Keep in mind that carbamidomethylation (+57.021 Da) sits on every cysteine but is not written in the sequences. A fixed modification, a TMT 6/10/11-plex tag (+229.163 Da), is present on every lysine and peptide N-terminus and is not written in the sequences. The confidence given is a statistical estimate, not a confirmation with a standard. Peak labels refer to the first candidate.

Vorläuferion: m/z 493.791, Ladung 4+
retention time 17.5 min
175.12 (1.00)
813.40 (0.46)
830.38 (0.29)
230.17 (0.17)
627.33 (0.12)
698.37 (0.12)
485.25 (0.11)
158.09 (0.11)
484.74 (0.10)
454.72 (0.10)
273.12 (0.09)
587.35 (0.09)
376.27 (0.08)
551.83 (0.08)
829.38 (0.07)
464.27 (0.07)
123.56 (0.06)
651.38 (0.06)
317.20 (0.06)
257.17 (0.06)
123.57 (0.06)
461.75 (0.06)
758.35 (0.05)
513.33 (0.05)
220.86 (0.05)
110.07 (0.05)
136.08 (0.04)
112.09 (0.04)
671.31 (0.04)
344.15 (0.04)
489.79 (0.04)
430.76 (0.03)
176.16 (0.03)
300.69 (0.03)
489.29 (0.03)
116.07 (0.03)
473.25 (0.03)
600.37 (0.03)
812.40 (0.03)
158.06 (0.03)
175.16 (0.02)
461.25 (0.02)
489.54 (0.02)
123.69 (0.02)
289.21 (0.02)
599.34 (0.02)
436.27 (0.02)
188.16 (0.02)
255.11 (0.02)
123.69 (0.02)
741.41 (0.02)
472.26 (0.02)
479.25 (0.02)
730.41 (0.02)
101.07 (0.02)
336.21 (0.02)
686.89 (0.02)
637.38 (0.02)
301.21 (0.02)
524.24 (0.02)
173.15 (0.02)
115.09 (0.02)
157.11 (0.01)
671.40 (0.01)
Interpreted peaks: Q immonium 101.07, H immonium 110.07, intact tag 230.17, y2(2+) 257.17, y3(2+) 300.69, y4(2+) 336.21, y1 376.27, b4(2+) 430.76, parent-H2O(4+) 489.29, parent-NH3(4+) 489.54, parent-NH3(4+) 13C 489.79, y2 513.33, b6(2+) 551.83, b7(2+) 587.35, y3 600.37, b8(2+) 651.38, y4 671.40, b9(2+) 686.89, b10(2+) 730.41
Possible sequences:
  KASDELAQASHK 90%
Modifications: only the fixed ones
Theoretical neutral mass: 1971.1358 Da
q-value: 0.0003

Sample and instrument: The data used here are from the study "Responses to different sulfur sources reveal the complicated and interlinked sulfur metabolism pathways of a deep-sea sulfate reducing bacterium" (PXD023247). The biological material was derived from Oceanidesulfovibrio marinus. Conditions of this sample: run type: fraction series; strain: CS1; material: cells. The proteins underwent trypsin digestion. Spectra were recorded on Q Exactive Plus using HCD fragmentation.